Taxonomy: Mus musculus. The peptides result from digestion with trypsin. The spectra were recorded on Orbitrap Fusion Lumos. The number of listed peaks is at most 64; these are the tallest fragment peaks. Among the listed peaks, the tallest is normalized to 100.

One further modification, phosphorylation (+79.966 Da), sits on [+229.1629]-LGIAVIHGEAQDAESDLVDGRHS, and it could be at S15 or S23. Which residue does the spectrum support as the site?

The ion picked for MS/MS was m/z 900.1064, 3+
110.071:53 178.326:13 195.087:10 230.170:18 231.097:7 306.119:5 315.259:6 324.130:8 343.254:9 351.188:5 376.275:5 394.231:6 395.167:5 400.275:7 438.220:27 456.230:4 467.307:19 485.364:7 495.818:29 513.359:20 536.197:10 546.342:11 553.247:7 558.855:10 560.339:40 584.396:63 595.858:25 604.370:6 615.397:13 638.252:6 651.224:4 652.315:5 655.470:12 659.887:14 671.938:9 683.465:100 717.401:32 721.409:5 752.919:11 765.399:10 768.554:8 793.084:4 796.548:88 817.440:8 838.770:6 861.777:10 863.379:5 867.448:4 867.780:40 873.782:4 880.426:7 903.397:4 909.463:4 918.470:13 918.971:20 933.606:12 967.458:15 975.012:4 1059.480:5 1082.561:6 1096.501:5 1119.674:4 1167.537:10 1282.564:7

Localization to S23 is in line with y4+ at 536.197, y7+ at 863.379 and b16++ at 918.470; localization to S15 is not. The position is S23, as in [+229.1629]-LGIAVIHGEAQDAESDLVDGRHS[+79.9663].

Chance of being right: 99%
Peak identities: b5+ 683.465 | b6+ 796.548 | b4+ 584.396 | imm. H 110.071 | b9++ 560.339 | b12++ 717.401 | b8++ 495.818 | y4-H3PO4+ 438.220 | b10++ 595.858 | b3+ 513.359 | b16++ isotope 918.971 | b7++ 467.307 | intact tag 230.170 | y9-H3PO4+ 967.458 | b11++ 659.887 | b16++ 918.470 | b7+ 933.606 | a5+ 655.470 | b13++ 752.919 | y7-H3PO4+ 765.399 | y11-H3PO4+ 1167.537 | int. HG 195.087 | y4+ 536.197 | b1+ 343.254 | b14++ 817.440 | int. HGE 324.130 | a6+ 768.554 | y8-H3PO4+ 880.426 | b2+ 400.275 | y5-H3PO4+ 553.247 | a3+ 485.364 | y12-H3PO4+ 1282.564 | a1+ 315.259 | y6-H3PO4+ 652.315 | y7+ 863.379 | int. HGE-H2O 306.119 | y10-H3PO4+ 1096.501 | int. HGEA 395.167 | int. GRH 351.188 | parent-H3PO4+++ 867.448 | b16-H2O++ 909.463 | b17++ 975.012 | y5+ 651.224 | b9+ 1119.674